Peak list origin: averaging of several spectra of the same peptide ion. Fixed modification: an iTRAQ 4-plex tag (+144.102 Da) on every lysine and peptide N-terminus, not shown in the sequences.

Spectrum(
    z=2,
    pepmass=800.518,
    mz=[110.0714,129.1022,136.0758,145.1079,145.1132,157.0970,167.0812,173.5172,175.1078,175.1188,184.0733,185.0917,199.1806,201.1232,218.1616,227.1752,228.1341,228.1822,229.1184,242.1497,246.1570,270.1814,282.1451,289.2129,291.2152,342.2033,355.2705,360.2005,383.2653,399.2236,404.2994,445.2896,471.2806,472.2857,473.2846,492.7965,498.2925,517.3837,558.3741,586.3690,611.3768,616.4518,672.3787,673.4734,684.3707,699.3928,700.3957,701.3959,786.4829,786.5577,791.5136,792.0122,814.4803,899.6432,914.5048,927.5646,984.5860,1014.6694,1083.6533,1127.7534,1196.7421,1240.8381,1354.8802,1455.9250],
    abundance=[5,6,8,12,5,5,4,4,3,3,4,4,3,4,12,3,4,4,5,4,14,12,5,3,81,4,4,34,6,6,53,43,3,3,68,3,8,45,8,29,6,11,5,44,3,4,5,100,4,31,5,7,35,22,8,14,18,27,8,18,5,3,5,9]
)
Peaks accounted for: [(291.2152, "y1 +K"), (404.2994, "y2 +I"), (517.3837, "y3 +L"), (616.4518, "y4 +V"), (673.4734, "y5 +G"), (786.5577, "y6 +L"), (899.6432, "y7 +I"), (1014.6694, "y8 +D"), (1127.7534, "y9 +L"), (1240.8381, "y10 +L"), (1354.8802, "y11 +N"), (246.1570, "b1 +T"), (360.2005, "b2 +N"), (473.2846, "b3 +L"), (586.3690, "b4 +L"), (701.3959, "b5 +D"), (814.4803, "b6 +I"), (927.5646, "b7 +L"), (984.5860, "b8 +G"), (1083.6533, "b9 +V"), (1196.7421, "b10 +L"), (684.3707, "b5-17"), (218.1616, "a1"), (445.2896, "a3"), (558.3741, "a4"), (786.4829, "a6"), (791.5136, "precursor-18^2"), (792.0122, "precursor-17^2"), (129.1022, "internal GV-28"), (157.0970, "internal GV"), (199.1806, "internal LL-28"), (201.1232, "internal LD-28"), (227.1752, "internal LL"), (228.1341, "internal NL"), (229.1184, "internal LD"), (270.1814, "internal LGV"), (342.2033, "internal LLD"), (383.2653, "internal ILGV"), (399.2236, "internal DILG"), (145.1079, "cleaved tag")]
Call: TNLLDILGVLIK, confident
PTMs: only the fixed ones
Chemical formula: C69[13C]6H134N16[15N]2O19
Share of listed intensity explained: 88%
Cleavages seen: 11 of 11
Residues the ladder does not order: none

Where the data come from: The sample originates from Plasmodium falciparum. Note that fragmentation was by HCD.